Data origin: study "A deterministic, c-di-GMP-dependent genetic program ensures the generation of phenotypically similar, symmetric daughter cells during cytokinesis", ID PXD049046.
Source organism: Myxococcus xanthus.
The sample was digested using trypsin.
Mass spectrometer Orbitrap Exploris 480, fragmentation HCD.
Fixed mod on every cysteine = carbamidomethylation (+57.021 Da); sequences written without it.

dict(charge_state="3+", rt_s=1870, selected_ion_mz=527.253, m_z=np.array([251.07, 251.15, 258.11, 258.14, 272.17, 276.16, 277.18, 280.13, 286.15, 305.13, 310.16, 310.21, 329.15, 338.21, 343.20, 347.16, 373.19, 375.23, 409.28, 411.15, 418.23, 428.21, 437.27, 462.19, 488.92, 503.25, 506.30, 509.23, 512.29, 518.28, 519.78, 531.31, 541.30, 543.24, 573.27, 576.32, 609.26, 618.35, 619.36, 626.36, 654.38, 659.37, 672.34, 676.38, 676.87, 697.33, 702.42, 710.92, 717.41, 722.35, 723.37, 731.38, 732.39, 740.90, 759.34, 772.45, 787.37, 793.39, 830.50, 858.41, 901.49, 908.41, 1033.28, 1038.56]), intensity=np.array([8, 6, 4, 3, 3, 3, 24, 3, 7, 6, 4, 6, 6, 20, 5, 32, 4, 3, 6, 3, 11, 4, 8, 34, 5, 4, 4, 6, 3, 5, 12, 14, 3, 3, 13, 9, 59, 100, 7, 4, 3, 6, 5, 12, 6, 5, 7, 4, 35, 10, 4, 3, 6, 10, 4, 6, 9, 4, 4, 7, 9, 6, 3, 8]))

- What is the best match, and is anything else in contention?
  1. MLQEAVDALFDN(+0.98)GR (probable)

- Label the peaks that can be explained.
  y_3 347.16, y_4 462.19, y_5 609.26, y_5^2+ 305.13, y_6 722.35, y_7 793.39, y_8 908.41, b_3 373.19, b_5 573.27, b_6 672.34, b_7 787.37, b_8 858.41, internal QEA 329.15, internal QEAV 428.21

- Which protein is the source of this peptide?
  DNA-directed RNA polymerase subunit beta' (rpoC, Q1D7U2), residues 299 to 312.